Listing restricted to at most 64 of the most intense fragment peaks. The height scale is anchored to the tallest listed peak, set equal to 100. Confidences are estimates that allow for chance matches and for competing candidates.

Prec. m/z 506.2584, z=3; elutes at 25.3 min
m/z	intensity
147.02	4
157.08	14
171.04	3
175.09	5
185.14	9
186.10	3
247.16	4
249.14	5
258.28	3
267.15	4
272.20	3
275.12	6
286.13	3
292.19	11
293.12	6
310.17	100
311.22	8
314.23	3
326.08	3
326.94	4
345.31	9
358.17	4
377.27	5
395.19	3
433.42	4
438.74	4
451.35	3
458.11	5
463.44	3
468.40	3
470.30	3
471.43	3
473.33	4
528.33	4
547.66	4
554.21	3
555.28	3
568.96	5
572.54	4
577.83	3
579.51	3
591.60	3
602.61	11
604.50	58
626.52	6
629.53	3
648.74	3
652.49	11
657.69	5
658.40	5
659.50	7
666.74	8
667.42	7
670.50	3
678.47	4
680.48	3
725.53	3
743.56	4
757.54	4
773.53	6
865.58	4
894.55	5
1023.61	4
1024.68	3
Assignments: 147.02 is y1; 310.17 is y2; 554.21 is y4; 667.42 is y5; 602.61 is y9^2+; 185.14 is b2; 314.23 is b3; 451.35 is b4; 678.47 is b6; 604.50 is b10^2+; 292.19 is y2-H2O; 157.08 is a2
Call: ALEHKVD(+57.02)LEDYK (likely, 65%); or ALEHK(+57.02)VDLEDYK (unlikely, 20%)
Precursor neutral mass: 1515.753 Da

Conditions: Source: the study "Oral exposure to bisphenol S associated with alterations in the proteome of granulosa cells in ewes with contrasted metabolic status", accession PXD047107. Source organism: Ovis aries. Sample conditions: strain: Ile-de-France; material: granulosa cells from preovulatory follicles; fraction: gel band 3. The proteins were cleaved with trypsin. The experiment used LTQ Orbitrap Velos as its mass spectrometer. MS2 resolution: low (0.5 m/z tolerance).